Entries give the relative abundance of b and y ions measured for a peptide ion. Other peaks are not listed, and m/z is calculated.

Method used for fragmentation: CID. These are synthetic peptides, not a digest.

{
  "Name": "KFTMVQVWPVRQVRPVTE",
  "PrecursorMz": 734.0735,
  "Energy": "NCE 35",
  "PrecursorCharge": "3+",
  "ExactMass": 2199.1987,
  "msms": [[249.108,1,"y2"],[276.171,3,"b2"],[301.169,1,"y5 2+"],[304.167,1,"b5 2+"],[348.177,1,"y3"],[368.197,1,"b6 2+"],[377.218,1,"b3"],[445.229,1,"y4"],[492.783,1,"y8 2+"],[508.259,1,"b4"],[542.317,1,"y9 2+"],[559.297,1,"b9 2+"],[590.844,6,"y10 2+"],[601.330,1,"y5"],[607.327,2,"b5"],[608.831,1,"b10 2+"],[683.883,12,"y11 2+"],[700.399,1,"y6"],[733.417,1,"y12 2+"],[797.447,23,"y13 2+"],[800.445,1,"b13 2+"],[828.457,1,"y7"],[834.454,2,"b7"],[846.981,24,"y14 2+"],[878.496,2,"b14 2+"],[912.501,25,"y15 2+"],[927.022,1,"b15 2+"],[963.025,91,"y16 2+"],[976.556,2,"b16 2+"],[984.559,1,"y8"],[1020.534,1,"b8"],[1027.080,1,"b17 2+"],[1036.559,100,"y17 2+"],[1083.627,1,"y9"],[1117.586,1,"b9"],[1180.680,1,"y10"],[1216.655,1,"b10"],[1366.759,1,"y11"],[1372.756,1,"b11"],[1465.827,1,"y12"],[1500.814,1,"b12"],[1593.886,1,"y13"]]
}

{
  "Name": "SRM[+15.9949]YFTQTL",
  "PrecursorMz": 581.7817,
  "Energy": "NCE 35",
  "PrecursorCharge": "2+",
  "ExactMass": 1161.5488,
  "msms": [[233.150,17,"y2"],[244.140,2,"b2"],[351.157,1,"b5 2+"],[361.208,6,"y3"],[391.176,1,"b3"],[462.256,18,"y4"],[465.711,5,"b7 2+"],[516.234,100,"b8 2+"],[538.266,3,"y8 2+"],[554.239,14,"b4"],[609.324,4,"y5"],[701.308,29,"b5"],[772.388,1,"y6"],[802.355,16,"b6"],[919.423,3,"y7"],[930.414,41,"b7"],[1031.462,4,"b8"],[1075.524,1,"y8"]]
}

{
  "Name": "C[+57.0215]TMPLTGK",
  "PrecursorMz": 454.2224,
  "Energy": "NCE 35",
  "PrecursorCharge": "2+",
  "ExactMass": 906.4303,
  "msms": [[147.113,1,"y1"],[204.134,8,"y2"],[258.163,3,"y5 2+"],[262.086,37,"b2"],[305.182,13,"y3"],[323.683,3,"y6 2+"],[374.207,1,"y7 2+"],[393.126,20,"b3"],[418.266,4,"y4"],[490.179,1,"b4"],[515.319,99,"y5"],[603.263,3,"b5"],[646.359,100,"y6"],[704.311,5,"b6"],[747.407,6,"y7"],[761.332,2,"b7"]]
}

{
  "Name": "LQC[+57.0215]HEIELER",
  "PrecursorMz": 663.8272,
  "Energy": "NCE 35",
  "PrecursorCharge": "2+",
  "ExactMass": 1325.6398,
  "msms": [[242.150,18,"b2"],[304.162,8,"y2"],[330.190,1,"y5 2+"],[391.187,1,"b6 2+"],[402.181,20,"b3"],[417.246,42,"y3"],[463.241,6,"y7 2+"],[512.250,3,"b8 2+"],[539.240,12,"b4"],[543.256,73,"y8 2+"],[546.288,40,"y4"],[607.285,11,"y9 2+"],[659.372,19,"y5"],[668.282,5,"b5"],[781.366,21,"b6"],[788.415,59,"y6"],[910.409,27,"b7"],[925.474,75,"y7"],[1023.493,10,"b8"],[1085.504,100,"y8"],[1152.535,22,"b9"],[1213.563,1,"y9"]]
}

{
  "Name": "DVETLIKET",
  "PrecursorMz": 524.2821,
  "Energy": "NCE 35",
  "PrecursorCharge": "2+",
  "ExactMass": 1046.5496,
  "msms": [[215.103,18,"b2"],[245.647,1,"y4 2+"],[249.108,22,"y2"],[302.189,1,"y5 2+"],[344.145,10,"b3"],[377.203,61,"y3"],[400.232,3,"b7 2+"],[417.234,7,"y7 2+"],[445.193,12,"b4"],[464.753,21,"b8 2+"],[466.769,1,"y8 2+"],[490.287,62,"y4"],[558.277,37,"b5"],[603.371,16,"y5"],[671.361,100,"b6"],[704.419,29,"y6"],[799.456,32,"b7"],[833.461,42,"y7"],[928.499,68,"b8"]]
}

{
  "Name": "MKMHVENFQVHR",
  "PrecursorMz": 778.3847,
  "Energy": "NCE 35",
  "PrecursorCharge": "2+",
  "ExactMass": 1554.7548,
  "msms": [[260.143,2,"b2"],[312.178,10,"y2"],[391.183,9,"b3"],[411.246,11,"y3"],[435.702,1,"b7 2+"],[465.233,1,"y7 2+"],[509.236,1,"b8 2+"],[514.767,2,"y8 2+"],[528.242,13,"b4"],[539.305,13,"y4"],[573.265,1,"b9 2+"],[583.297,50,"y9 2+"],[622.799,1,"b10 2+"],[627.311,24,"b5"],[648.817,78,"y10 2+"],[686.373,15,"y5"],[691.329,2,"b11 2+"],[712.864,13,"y11 2+"],[756.353,29,"b6"],[800.416,33,"y6"],[870.396,6,"b7"],[929.459,100,"y7"],[1017.464,7,"b8"],[1028.527,68,"y8"],[1145.523,8,"b9"],[1165.586,37,"y9"],[1244.591,16,"b10"],[1296.627,13,"y10"],[1381.650,20,"b11"],[1424.722,1,"y11"]]
}

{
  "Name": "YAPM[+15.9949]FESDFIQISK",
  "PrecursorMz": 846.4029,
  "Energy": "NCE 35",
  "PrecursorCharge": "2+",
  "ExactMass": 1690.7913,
  "msms": [[332.160,1,"b3"],[347.229,1,"y3"],[475.287,2,"y4"],[479.196,1,"b4"],[533.774,1,"y9 2+"],[588.372,1,"y5"],[607.309,1,"y10 2+"],[626.264,1,"b5"],[680.826,1,"y11 2+"],[729.353,100,"y12 2+"],[735.440,1,"y6"],[755.307,1,"b6"],[764.871,1,"y13 2+"],[850.467,1,"y7"],[937.499,3,"y8"],[957.366,1,"b8"],[1066.542,2,"y9"],[1104.434,1,"b9"],[1213.610,3,"y10"],[1217.518,2,"b10"],[1345.577,1,"b11"],[1360.645,1,"y11"],[1457.698,1,"y12"],[1458.661,2,"b12"],[1528.735,1,"y13"],[1545.693,1,"b13"]]
}